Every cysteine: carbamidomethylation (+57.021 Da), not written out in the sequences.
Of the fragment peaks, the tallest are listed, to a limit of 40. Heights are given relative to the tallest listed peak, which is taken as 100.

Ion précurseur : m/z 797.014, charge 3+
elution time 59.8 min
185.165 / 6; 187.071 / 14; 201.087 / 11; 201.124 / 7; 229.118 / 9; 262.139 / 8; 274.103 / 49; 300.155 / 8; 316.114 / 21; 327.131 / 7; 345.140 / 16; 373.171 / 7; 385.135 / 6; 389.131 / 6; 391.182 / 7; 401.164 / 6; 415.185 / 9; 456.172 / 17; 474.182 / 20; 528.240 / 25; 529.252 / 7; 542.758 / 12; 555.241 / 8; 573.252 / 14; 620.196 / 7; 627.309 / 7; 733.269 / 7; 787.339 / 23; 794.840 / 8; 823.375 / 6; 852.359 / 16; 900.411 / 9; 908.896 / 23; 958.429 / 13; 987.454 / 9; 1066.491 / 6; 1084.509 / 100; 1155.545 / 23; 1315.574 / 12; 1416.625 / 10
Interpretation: SADAEVLDGDTCAPSICVHEDK
How sure: very high
Modifications: only the fixed ones
Molecular formula: C96H153N27O40S2
Calculated mass: 2388.0210 Da
Share of listed intensity explained: 92%
Bond coverage: 16 of 21
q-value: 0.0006
Source protein: Tenascin-like protein (GL50803_0010330, A8B2G0)
Taxon: Giardia intestinalis
Precursor neutral mass: 2388.020 Da
Order taken from the database: S1-D3, G9-D10, S15-I16, D21-K22
Interpreted peaks: 1084.509 is y9, 274.103 is b3, 528.240 is y4, 787.339 is y6, 1155.545 is y10, 908.896 is y16^2, 316.114 is int(DAE), 474.182 is b5, 456.172 is b5-18, 345.140 is b4, 852.359 is y15^2, 187.071 is int(AD), 573.252 is b6, 958.429 is y17^2, 1315.574 is y11, 542.758 is y9^2, 201.087 is int(AE), 1416.625 is y12, 987.454 is y8, 415.185 is int(DAEV), 229.118 is int(EV), 794.840 is y14^2, 300.155 is int(AEV), 555.241 is b6-18, 262.139 is y2, 327.131 is b4-18, 391.182 is y3, 201.124 is int(SI), 373.171 is y3-18, 627.309 is y5, 1066.491 is y9-18, 389.131 is int(DGDT), 401.164 is int(LDGD)

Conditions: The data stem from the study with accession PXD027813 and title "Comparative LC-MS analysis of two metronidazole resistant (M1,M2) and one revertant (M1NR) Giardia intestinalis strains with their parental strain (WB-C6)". The sample material stems from Giardia lamblia ATCC 50803. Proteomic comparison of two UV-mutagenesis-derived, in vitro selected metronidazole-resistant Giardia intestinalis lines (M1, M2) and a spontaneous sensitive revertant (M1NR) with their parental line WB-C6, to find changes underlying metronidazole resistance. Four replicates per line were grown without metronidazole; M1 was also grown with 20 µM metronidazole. Cleavage enzyme: trypsin. Recorded with HCD fragmentation (instrument: Q Exactive Plus).